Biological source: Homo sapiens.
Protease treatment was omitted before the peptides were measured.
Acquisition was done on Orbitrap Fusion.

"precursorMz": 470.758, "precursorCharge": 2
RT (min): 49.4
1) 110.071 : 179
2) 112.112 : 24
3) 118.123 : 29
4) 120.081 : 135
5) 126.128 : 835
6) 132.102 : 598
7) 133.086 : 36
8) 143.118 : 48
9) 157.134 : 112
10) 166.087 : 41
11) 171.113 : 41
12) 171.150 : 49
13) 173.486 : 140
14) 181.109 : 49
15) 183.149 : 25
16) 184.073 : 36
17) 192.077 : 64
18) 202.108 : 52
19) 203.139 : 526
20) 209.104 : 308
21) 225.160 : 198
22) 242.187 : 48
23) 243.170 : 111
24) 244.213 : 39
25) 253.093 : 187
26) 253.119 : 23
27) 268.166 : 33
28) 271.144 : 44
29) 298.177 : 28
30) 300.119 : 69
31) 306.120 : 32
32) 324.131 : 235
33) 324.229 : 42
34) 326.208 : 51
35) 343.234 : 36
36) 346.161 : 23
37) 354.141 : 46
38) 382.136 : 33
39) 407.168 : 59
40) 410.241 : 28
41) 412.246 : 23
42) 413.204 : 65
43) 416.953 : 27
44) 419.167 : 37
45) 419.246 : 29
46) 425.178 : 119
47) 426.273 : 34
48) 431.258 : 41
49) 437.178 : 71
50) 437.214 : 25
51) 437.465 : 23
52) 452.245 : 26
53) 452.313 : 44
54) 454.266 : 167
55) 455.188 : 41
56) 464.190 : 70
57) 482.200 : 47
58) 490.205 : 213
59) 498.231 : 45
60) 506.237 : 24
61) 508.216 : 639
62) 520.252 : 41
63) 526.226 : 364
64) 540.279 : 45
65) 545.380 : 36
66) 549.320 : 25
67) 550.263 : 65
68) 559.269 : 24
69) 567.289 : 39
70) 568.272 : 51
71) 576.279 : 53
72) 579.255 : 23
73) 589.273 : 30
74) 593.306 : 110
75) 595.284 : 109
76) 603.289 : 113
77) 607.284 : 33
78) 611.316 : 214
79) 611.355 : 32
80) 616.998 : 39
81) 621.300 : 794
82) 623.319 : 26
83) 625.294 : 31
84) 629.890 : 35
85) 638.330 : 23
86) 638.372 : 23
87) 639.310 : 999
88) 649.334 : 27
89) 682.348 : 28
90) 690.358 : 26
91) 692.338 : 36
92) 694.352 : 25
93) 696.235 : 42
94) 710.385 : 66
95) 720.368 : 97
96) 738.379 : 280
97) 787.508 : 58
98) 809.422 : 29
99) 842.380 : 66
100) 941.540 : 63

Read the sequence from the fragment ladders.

Since the precursor at m/z 470.758 has charge 2+, its neutral mass is 939.501 Da.

In the b series, reading runs from the N-terminus and begins at a proton (1.007):
b2 209.104: +208.097 = a gap that could be A + H
b3 324.131: +115.027 = D
b4 425.178: +101.047 = T
b5 526.226: +101.048 = T
b6 639.310: +113.084 = L/I
b7 738.379: +99.069 = V
b8 809.422: +71.043 = A
Whole peptide (MH+, less water) minus the last b ion: 113.08 = L/I

Putting the steps together: {208.097}DTTLVAL. This is not a full sequence. Any L could be I.

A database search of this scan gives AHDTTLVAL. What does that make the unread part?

AH accounts for the 208.097 gap (calc. 208.096).
Peptide mass: 939.503 Da (calculated).

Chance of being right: 99%
Assignments: immonium H = 110.07 | y1 = 132.10 | int. VA-CO = 143.12 | int. VA = 171.11 | a2 = 181.11 | y2 = 203.14 | b2 = 209.10 | int. HD = 253.09 | b3-H2O = 306.12 | b3 = 324.13 | int. HDT = 354.14 | b4-H2O = 407.17 | b4 = 425.18 | int. HDTT = 455.19 | a5 = 498.23 | b5-H2O = 508.22 | b5 = 526.23 | a6 = 611.32 | b6-H2O = 621.30 | b6 = 639.31 | a7 = 710.39 | b7-H2O = 720.37 | b7 = 738.38 | b8 = 809.42